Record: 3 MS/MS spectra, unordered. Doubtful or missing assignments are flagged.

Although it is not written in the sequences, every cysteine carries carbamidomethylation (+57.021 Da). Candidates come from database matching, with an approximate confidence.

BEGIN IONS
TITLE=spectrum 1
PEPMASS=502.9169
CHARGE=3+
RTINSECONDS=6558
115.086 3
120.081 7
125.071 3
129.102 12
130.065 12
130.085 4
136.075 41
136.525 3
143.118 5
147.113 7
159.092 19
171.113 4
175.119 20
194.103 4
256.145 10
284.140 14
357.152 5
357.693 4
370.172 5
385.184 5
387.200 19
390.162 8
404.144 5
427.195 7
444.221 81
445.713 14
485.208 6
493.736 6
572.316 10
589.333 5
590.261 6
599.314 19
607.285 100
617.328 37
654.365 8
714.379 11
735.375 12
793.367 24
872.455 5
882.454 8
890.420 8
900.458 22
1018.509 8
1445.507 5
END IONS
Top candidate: KVASSGSPWYGPDR
Assignment confidence: good
Theoretical neutral mass: 1505.7263 Da; Error: +1.7 ppm; Share of listed intensity explained: 79%; Order not shown by the fragments: K1-S7, P12-D13
Identified fragments: 607.285 (y_5) | 444.221 (y_4) | 136.075 (Y immonium) | 617.328 (b_7) | 793.367 (y_6) | 900.458 (b_9) | 175.119 (y_1) | 387.200 (y_3) | 159.092 (W immonium) | 599.314 (b_7-H2O) | 445.713 (y_7++) | 284.140 (int PW) | 714.379 (b_8) | 256.145 (int PW-CO) | 890.420 (y_7) | 882.454 (b_9-H2O) | 427.195 (y_4-NH3) | 590.261 (y_5-NH3) | 589.333 (a_7) | 143.118 (int VA-CO) | 370.172 (y_3-NH3) | 357.693 (b_8++) | 194.103 (y_3++) | 171.113 (int VA)

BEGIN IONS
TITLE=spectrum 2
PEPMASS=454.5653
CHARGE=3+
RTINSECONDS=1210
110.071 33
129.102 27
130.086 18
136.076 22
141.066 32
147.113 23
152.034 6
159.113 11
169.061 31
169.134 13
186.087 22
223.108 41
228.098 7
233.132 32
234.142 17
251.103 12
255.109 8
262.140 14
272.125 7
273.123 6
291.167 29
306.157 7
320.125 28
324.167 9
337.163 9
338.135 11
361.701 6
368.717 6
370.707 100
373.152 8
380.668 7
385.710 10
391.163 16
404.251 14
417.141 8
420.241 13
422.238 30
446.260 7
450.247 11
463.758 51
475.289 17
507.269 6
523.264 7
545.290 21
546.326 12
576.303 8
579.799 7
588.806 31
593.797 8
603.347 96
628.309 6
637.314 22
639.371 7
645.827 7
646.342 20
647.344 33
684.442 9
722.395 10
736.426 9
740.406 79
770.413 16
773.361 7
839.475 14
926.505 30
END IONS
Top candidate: ANSYSVHGAALGSK
Assignment confidence: firm
Theoretical neutral mass: 1360.6735 Da; Error: +0.4 ppm; Share of listed intensity explained: 70%; Order not shown by the fragments: G12-S13
Identified fragments: 370.707 (y_8++) | 603.347 (y_7) | 740.406 (y_8) | 463.758 (y_10++) | 223.108 (int SY-CO) | 110.071 (H immonium) | 588.806 (y_12++) | 169.061 (b_2-NH3) | 926.505 (y_10) | 291.167 (y_3) | 320.125 (int SYS-H2O) | 129.102 (y_1-H2O) | 147.113 (y_1) | 136.076 (Y immonium) | 186.087 (b_2) | 637.314 (y_13-NH3++) | 545.290 (y_11++) | 130.086 (y_1-NH3) | 475.289 (y_5) | 404.251 (y_4) | 839.475 (y_9) | 420.241 (y_9++) | 546.326 (y_6) | 251.103 (int SY) | 338.135 (int SYS) | 722.395 (y_8-H2O) | 324.167 (int SVH) | 337.163 (int HGAA) | 255.109 (b_3-H2O) | 579.799 (y_12-H2O++) | 306.157 (int SVH-H2O) | 645.827 (y_13++) | 361.701 (y_8-H2O++) | 273.123 (b_3)

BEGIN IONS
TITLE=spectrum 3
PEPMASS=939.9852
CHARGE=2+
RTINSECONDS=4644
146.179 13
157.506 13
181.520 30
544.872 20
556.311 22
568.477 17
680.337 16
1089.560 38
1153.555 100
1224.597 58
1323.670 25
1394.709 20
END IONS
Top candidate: GITVNAVAPGFIASDM[Oxidation]TAK
Assignment confidence: tentative
Identified fragments: 1153.555 (y_11) | 1224.597 (y_12) | 1089.560 (y_11-CH4SO) | 1323.670 (y_13) | 556.311 (b_6) | 1394.709 (y_14)

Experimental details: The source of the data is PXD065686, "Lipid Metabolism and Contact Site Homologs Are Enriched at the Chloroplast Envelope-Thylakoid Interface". In terms of species, the sample is from Lathyrus oleraceus. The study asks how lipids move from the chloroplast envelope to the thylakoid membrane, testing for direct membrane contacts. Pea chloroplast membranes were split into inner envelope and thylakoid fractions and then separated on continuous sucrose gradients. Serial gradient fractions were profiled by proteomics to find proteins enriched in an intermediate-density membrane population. Protease: trypsin. Spectra from Orbitrap Eclipse.